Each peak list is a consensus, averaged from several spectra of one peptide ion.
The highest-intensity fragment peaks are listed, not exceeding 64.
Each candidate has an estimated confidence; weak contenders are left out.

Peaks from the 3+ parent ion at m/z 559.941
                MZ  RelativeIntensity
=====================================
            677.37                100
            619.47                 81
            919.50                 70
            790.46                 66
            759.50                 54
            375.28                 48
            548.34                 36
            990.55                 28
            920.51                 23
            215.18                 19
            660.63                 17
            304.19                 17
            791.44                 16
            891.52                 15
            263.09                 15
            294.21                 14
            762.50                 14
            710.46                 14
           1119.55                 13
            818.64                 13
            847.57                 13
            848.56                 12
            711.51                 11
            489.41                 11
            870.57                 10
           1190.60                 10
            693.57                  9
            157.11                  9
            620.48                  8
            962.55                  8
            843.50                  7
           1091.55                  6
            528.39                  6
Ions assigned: {"y1-H2O": 157.11, "y2": 304.19, "y3": 375.28, "b4": 548.34, "b5": 677.37, "y7": 759.50, "a6": 762.50, "b6": 790.46, "b6+i": 791.44, "a7": 891.52, "b7": 919.50, "b7+i": 920.51, "a8": 962.55, "b8": 990.55, "a9": 1091.55, "b9": 1119.55, "b10": 1190.60}
Assignment: RFEDELEAEALAER
Confidence: 0.99
Formula: C71H112N20O27

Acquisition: The sample comes from Zea mays. The spectra were recorded with HCD fragmentation. Fragments were measured at unit resolution, so match them within 0.5 m/z.